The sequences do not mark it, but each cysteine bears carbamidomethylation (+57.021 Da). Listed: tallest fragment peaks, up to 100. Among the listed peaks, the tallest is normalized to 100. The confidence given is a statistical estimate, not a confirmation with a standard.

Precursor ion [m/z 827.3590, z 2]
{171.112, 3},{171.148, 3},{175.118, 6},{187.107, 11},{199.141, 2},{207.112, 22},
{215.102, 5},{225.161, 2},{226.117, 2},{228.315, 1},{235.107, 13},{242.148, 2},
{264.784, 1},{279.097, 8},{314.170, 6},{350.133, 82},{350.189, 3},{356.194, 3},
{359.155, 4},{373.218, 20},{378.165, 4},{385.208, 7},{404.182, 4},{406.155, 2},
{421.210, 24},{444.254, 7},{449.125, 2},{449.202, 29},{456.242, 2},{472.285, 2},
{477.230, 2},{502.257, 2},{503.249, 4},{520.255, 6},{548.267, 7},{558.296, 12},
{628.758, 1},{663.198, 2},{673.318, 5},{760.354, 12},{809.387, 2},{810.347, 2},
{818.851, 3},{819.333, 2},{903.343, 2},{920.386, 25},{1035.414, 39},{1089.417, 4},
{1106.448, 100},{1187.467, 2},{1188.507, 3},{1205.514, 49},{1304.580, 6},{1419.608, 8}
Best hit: AYDVVADCSDNAPTR (0.99)
Modifications: only the fixed ones
Precursor error: -4.0 ppm
Matched intensity: 87%
Cleavages seen: 12 of 14
Peak labels: 1106.448: y(10) | 350.133: b(3) | 1205.514: y(11) | 1035.414: y(9) | 449.202: b(4) | 920.386: y(8) | 207.112: a(2) | 373.218: y(3) | 235.107: b(2) | 558.296: y(5) | 760.354: y(7) | 187.107: internal DV-CO | 279.097: internal YD | 1419.608: y(13) | 444.254: y(4) | 385.208: internal DVVA | 548.267: b(5) | 1304.580: y(12) | 314.170: internal DVV | 175.118: y(1) | 673.318: y(6) | 215.102: internal DV | 1089.417: y(10)-NH3 | 378.165: internal YDV | 171.112: internal VA | 356.194: y(3)-NH3 | 171.148: internal VV-CO | 818.851: precursor-NH3++ | 477.230: internal YDVV | 199.141: internal VV

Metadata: Sample species: Cricetulus griseus. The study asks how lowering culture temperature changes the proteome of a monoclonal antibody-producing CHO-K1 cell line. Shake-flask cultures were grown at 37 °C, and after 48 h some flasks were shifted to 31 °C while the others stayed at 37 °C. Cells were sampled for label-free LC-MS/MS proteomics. Experimental condition: strain: CHO-K1 (monoclonal antibody producing); material: cells; medium: SFM-II; treatment: temperature shift to 31 °C. The digesting enzyme was trypsin. Fragmentation: HCD; instrument: Orbitrap Eclipse.